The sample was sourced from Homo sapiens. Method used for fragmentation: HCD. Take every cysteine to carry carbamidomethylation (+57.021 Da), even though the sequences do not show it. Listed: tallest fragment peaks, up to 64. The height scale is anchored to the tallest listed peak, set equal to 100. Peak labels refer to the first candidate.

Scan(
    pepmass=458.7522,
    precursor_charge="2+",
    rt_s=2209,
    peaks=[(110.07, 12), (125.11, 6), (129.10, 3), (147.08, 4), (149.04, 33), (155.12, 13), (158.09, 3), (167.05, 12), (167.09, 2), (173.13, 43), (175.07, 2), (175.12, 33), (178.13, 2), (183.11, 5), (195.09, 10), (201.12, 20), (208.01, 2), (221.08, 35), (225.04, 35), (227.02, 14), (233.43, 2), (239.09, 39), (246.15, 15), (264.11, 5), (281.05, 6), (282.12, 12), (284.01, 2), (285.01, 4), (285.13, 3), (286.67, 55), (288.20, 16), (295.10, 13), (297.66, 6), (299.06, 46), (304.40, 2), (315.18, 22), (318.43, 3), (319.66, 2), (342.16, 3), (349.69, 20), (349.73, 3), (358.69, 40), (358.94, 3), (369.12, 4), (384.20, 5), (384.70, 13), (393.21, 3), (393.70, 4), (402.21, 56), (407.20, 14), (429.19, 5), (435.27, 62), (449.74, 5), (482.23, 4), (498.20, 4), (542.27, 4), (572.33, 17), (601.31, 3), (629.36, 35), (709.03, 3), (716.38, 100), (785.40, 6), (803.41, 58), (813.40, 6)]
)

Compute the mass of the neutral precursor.
Taking the proton mass 1.00728 off the m/z and then multiplying by 2 gives 915.490 Da.

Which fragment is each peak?
110.07 -> H immonium; 147.08 -> internal-SS-CO; 158.09 -> y1-NH3; 167.09 -> internal-GH-CO; 173.13 -> a2; 175.07 -> internal-SS; 175.12 -> y1; 183.11 -> b2-H2O; 195.09 -> internal-GH; 201.12 -> b2; 264.11 -> internal-SGH-H2O; 282.12 -> internal-SGH; 285.13 -> internal-HF; 286.67 -> y4^2; 288.20 -> y2; 315.18 -> y5^2; 349.69 -> y6-H2O^2; 358.69 -> y6^2; 393.21 -> y7-H2O^2; 393.70 -> y7-NH3^2; 402.21 -> y7^2; 429.19 -> internal-SGHF; 435.27 -> y3; 449.74 -> precursor-H2O^2; 482.23 -> b5; 572.33 -> y4; 629.36 -> y5; 716.38 -> y6; 785.40 -> y7-H2O; 803.41 -> y7

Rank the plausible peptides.
* LSSGHFLR (confidence 0.99)

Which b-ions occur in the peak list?
b2 and b5.

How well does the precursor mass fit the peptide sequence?
Calculation gives m/z 458.7536, hence an error of -3.1 ppm.

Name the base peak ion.
At m/z 716.38 the ion is y6, which denotes the last 6 residues (SGHFLR), charge 1+.

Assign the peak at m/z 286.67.
What appears at m/z 286.67 is y4^2, namely the last 4 residues (HFLR), charge 2+.